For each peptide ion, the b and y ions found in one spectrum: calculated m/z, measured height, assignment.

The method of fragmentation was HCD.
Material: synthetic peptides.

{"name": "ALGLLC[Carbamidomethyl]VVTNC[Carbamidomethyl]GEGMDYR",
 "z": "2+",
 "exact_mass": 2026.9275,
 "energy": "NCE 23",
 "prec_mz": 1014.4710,
 "peak_list": [[175.119, 27, "y_1"], [242.150, 10, "b_3"], [338.182, 39, "y_2"], [355.234, 44, "b_4"], [453.209, 30, "y_3"], [468.318, 48, "b_5"], [584.250, 8, "y_4"], [628.349, 13, "b_6"], [641.271, 35, "y_5"], [727.417, 46, "b_7"], [826.486, 59, "b_8"], [827.335, 32, "y_7"], [837.358, 25, "y_14²⁺"], [922.410, 14, "y_16²⁺"], [927.533, 9, "b_9"], [987.366, 31, "y_8"], [1101.409, 62, "y_9"], [1201.607, 14, "b_11"], [1202.457, 100, "y_10"], [1301.525, 70, "y_11"], [1400.593, 12, "y_12"], [1560.624, 37, "y_13"]]}

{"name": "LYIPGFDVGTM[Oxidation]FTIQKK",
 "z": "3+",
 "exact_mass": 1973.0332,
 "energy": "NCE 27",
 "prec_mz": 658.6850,
 "peak_list": [[275.208, 1, "y_2"], [277.155, 42, "b_2"], [390.239, 4, "b_3"], [715.871, 2, "y_12²⁺"], [744.382, 4, "y_13²⁺"], [792.908, 100, "y_14²⁺"], [849.450, 17, "y_15²⁺"], [930.982, 1, "y_16²⁺"], [1069.571, 3, "y_9"], [1168.639, 2, "y_10"]]}

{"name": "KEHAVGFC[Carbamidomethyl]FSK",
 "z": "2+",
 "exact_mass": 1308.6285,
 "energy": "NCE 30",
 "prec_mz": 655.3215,
 "peak_list": [[147.113, 19, "y_1"], [234.145, 26, "y_2"], [258.145, 11, "b_2"], [381.213, 13, "y_3"], [395.204, 20, "b_3"], [465.219, 10, "b_8²⁺"], [466.241, 14, "b_4"], [526.753, 100, "y_9²⁺"], [541.244, 11, "y_4"], [565.309, 22, "b_5"], [582.269, 21, "b_10²⁺"], [591.274, 16, "y_10²⁺"], [622.331, 3, "b_6"], [688.312, 5, "y_5"], [745.334, 45, "y_6"], [769.399, 5, "b_7"], [844.402, 39, "y_7"], [915.439, 46, "y_8"], [929.430, 9, "b_8"], [1052.498, 25, "y_9"], [1076.498, 12, "b_9"], [1163.530, 13, "b_10"], [1181.541, 16, "y_10"]]}

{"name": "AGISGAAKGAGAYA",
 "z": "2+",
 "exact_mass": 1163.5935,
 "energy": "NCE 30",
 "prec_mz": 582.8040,
 "peak_list": [[129.066, 4, "b_2"], [242.150, 23, "b_3"], [253.118, 66, "y_2"], [329.182, 23, "b_4"], [386.203, 6, "b_5"], [421.230, 8, "b_11²⁺"], [456.749, 13, "b_12²⁺"], [457.241, 14, "b_6"], [528.278, 10, "b_7"], [538.280, 13, "b_13²⁺"], [637.330, 17, "y_7"], [708.367, 29, "y_8"], [779.405, 12, "y_9"], [784.431, 16, "b_10"], [836.426, 49, "y_10"], [841.453, 20, "b_11"], [912.490, 79, "b_12"], [923.458, 100, "y_11"]]}

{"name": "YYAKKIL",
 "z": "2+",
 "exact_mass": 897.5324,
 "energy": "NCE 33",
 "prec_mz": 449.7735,
 "peak_list": [[132.102, 52, "y_1"], [245.186, 11, "y_2"], [286.710, 4, "y_5²⁺"], [327.134, 47, "b_2"], [368.242, 54, "y_6²⁺"], [373.281, 75, "y_3"], [384.226, 7, "b_6²⁺"], [398.171, 14, "b_3"], [501.376, 37, "y_4"], [526.266, 10, "b_4"], [572.413, 100, "y_5"], [654.361, 19, "b_5"], [735.476, 42, "y_6"], [767.445, 21, "b_6"]]}

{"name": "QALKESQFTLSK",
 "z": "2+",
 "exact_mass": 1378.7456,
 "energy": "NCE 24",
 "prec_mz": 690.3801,
 "peak_list": [[147.113, 23, "y_1"], [200.103, 54, "b_2"], [234.145, 80, "y_2"], [313.187, 54, "b_3"], [347.229, 14, "y_3"], [448.277, 14, "y_4"], [534.290, 11, "y_9²⁺"], [590.832, 66, "y_10²⁺"], [595.345, 10, "y_5"], [617.327, 16, "b_11²⁺"], [626.351, 30, "y_11²⁺"], [810.436, 50, "y_7"], [939.478, 100, "y_8"], [1067.573, 68, "y_9"], [1146.615, 28, "b_10"], [1180.657, 40, "y_10"], [1233.647, 13, "b_11"]]}

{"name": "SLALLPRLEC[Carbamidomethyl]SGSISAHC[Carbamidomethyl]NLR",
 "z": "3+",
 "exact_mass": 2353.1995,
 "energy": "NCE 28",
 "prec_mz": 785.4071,
 "peak_list": [[175.119, 14, "y_1"], [201.123, 40, "b_2"], [272.160, 46, "b_3"], [350.171, 9, "y_5²⁺"], [385.245, 29, "b_4"], [429.206, 17, "y_7²⁺"], [498.329, 6, "b_5"], [529.264, 9, "y_9²⁺"], [562.277, 17, "y_4"], [699.336, 20, "y_5"], [770.373, 17, "y_6"], [857.405, 37, "y_7"], [928.946, 91, "y_16²⁺"], [970.489, 9, "y_8"], [976.988, 9, "b_18²⁺"], [985.488, 51, "y_17²⁺"], [1042.030, 49, "y_18²⁺"], [1077.549, 100, "y_19²⁺"], [1384.725, 14, "b_13"]]}

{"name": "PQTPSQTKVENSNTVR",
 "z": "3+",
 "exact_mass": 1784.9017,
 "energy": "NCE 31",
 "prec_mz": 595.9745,
 "peak_list": [[175.119, 6, "y_1"], [226.119, 55, "b_2"], [274.187, 2, "y_2"], [327.166, 31, "b_3"], [375.235, 2, "y_3"], [484.264, 3, "b_9²⁺"], [489.278, 3, "y_4"], [511.251, 2, "b_5"], [523.783, 6, "y_9²⁺"], [548.785, 2, "b_10²⁺"], [574.307, 5, "y_10²⁺"], [576.310, 8, "y_5"], [638.336, 4, "y_11²⁺"], [639.310, 4, "b_6"], [681.852, 15, "y_12²⁺"], [690.353, 23, "y_6"], [730.379, 100, "y_13²⁺"], [740.357, 4, "b_7"], [780.902, 97, "y_14²⁺"], [819.396, 38, "y_7"], [844.932, 15, "y_15²⁺"], [868.452, 3, "b_8"], [918.464, 34, "y_8"], [1046.559, 9, "y_9"], [1147.607, 8, "y_10"], [1362.697, 2, "y_12"]]}

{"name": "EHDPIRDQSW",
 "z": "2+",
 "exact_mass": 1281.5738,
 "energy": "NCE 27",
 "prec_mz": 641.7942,
 "peak_list": [[205.097, 9, "y_1"], [267.109, 45, "b_2"], [292.129, 14, "y_2"], [382.136, 43, "b_3"], [420.188, 1, "y_3"], [432.204, 2, "b_7²⁺"], [496.233, 6, "b_8²⁺"], [539.749, 14, "b_9²⁺"], [577.273, 18, "y_9²⁺"], [592.273, 1, "b_5"], [691.316, 9, "y_5"], [748.374, 2, "b_6"], [804.400, 3, "y_6"], [863.401, 3, "b_7"], [901.453, 100, "y_7"], [991.459, 5, "b_8"], [1016.480, 58, "y_8"], [1078.491, 5, "b_9"]]}

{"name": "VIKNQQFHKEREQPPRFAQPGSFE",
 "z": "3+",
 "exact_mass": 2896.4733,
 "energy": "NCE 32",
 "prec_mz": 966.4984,
 "peak_list": [[148.060, 12, "y_1"], [213.160, 11, "b_2"], [295.129, 22, "y_2"], [382.161, 2, "y_3"], [455.298, 14, "b_4"], [536.235, 35, "y_5"], [583.356, 5, "b_5"], [704.894, 2, "b_11²⁺"], [769.415, 4, "b_12²⁺"], [823.408, 15, "y_14²⁺"], [833.445, 14, "b_13²⁺"], [858.483, 4, "b_7"], [887.929, 15, "y_15²⁺"], [951.977, 22, "y_16²⁺"], [995.542, 5, "b_8"], [1020.506, 32, "y_17²⁺"], [1094.040, 39, "y_18²⁺"], [1117.601, 5, "b_18²⁺"], [1135.553, 6, "y_10"], [1158.069, 34, "y_19²⁺"], [1181.630, 22, "b_19²⁺"], [1222.099, 38, "y_20²⁺"], [1232.606, 20, "y_11"], [1252.680, 5, "b_10"], [1258.667, 7, "b_21²⁺"], [1279.120, 100, "y_21²⁺"], [1343.168, 56, "y_22²⁺"], [1360.664, 5, "y_12"], [1399.710, 4, "y_23²⁺"], [1489.707, 4, "y_13"]]}

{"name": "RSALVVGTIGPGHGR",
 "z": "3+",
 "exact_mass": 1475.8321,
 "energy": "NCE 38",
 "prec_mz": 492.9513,
 "peak_list": [[158.092, 3, "b_3²⁺"], [175.119, 19, "y_1"], [185.103, 6, "y_3²⁺"], [213.614, 3, "y_4²⁺"], [232.140, 11, "y_2"], [262.140, 27, "y_5²⁺"], [264.169, 1, "b_5²⁺"], [290.651, 23, "y_6²⁺"], [313.703, 4, "b_6²⁺"], [315.178, 5, "b_3"], [342.214, 3, "b_7²⁺"], [347.193, 2, "y_7²⁺"], [369.199, 9, "y_3"], [392.737, 1, "b_8²⁺"], [426.221, 25, "y_4"], [428.262, 35, "b_4"], [475.762, 1, "y_10²⁺"], [523.274, 53, "y_5"], [527.330, 85, "b_5"], [580.295, 100, "y_6"], [626.398, 19, "b_6"], [683.420, 31, "b_7"], [693.379, 18, "y_7"], [784.468, 32, "b_8"], [794.427, 7, "y_8"], [851.448, 19, "y_9"], [950.517, 2, "y_10"], [954.573, 4, "b_10"]]}

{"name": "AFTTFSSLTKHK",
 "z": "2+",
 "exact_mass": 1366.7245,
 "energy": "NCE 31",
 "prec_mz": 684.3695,
 "peak_list": [[147.113, 44, "y_1"], [219.113, 76, "b_2"], [284.172, 43, "y_2"], [320.160, 39, "b_3"], [412.267, 15, "y_3"], [421.208, 10, "b_4"], [474.269, 22, "y_8²⁺"], [513.314, 21, "y_4"], [524.793, 31, "y_9²⁺"], [575.317, 76, "y_10²⁺"], [626.398, 15, "y_5"], [648.851, 19, "y_11²⁺"], [713.430, 40, "y_6"], [800.462, 100, "y_7"], [947.531, 76, "y_8"], [1048.579, 61, "y_9"], [1149.626, 64, "y_10"], [1221.626, 5, "b_11"]]}

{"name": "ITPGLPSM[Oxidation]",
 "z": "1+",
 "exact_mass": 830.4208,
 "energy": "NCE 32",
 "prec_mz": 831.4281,
 "peak_list": [[166.053, 11, "y_1"], [215.139, 1, "b_2"], [253.085, 16, "y_2"], [350.138, 100, "y_3"], [369.213, 4, "b_4"], [463.222, 5, "y_4"], [482.297, 2, "b_5"], [617.296, 39, "y_6"], [718.344, 2, "y_7"]]}

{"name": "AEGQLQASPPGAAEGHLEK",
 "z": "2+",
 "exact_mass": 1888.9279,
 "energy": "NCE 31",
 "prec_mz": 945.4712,
 "peak_list": [[201.087, 14, "b_2"], [258.108, 4, "b_3"], [276.155, 2, "y_2"], [386.167, 19, "b_4"], [389.239, 2, "y_3"], [499.251, 13, "b_5"], [526.298, 4, "y_4"], [553.285, 4, "y_11²⁺"], [583.320, 10, "y_5"], [627.310, 7, "b_6"], [698.347, 9, "b_7"], [712.362, 5, "y_6"], [751.355, 2, "b_16²⁺"], [783.400, 6, "y_7"], [785.379, 11, "b_8"], [854.437, 3, "y_8"], [882.432, 9, "b_9"], [911.458, 9, "y_9"], [1008.511, 16, "y_10"], [1105.564, 100, "y_11"], [1192.596, 35, "y_12"], [1263.633, 22, "y_13"], [1391.691, 8, "y_14"], [1504.775, 2, "y_15"]]}